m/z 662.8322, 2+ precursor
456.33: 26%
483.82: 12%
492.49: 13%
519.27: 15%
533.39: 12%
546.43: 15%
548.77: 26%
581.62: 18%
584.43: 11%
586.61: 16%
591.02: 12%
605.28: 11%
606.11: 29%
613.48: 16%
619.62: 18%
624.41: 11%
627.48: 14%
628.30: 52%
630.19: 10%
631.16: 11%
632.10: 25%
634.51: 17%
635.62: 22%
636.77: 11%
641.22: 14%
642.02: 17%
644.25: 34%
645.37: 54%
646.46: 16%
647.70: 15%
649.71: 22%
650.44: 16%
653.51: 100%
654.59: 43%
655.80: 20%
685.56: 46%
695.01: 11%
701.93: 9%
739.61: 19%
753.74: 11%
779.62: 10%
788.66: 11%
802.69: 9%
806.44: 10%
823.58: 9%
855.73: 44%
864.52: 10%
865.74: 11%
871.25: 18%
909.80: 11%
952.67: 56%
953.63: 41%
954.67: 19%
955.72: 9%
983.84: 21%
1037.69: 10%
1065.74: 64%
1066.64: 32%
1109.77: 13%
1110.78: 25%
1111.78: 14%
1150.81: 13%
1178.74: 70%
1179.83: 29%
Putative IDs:
  MREEGGYELIK (45%)
  MREEGGYEIIK (45%)
Mass alone cannot separate the I and L versions.
Matched peaks, assuming the first: 779.62 y7, 1037.69 y9, 546.43 b4, 823.58 b7, 952.67 b8, 1065.74 b9, 1178.74 b10, 806.44 b7-17, 653.51 p-18^2, 953.63 b8 isotope, 1066.64 b9 isotope, 1179.83 b10 isotope

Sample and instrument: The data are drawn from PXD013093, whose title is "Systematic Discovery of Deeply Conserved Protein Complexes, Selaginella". The sample under study is from Selaginella moellendorffii. Recorded for this sample: run type: fraction series; material: green tissue; extract: native protein extract, size exclusion chromatography; fraction: SEC fraction 05. The proteins had been digested by trypsin. The measurements were made on Orbitrap Fusion Lumos. Low-resolution MS/MS; allow 0.5 m/z on fragment masses.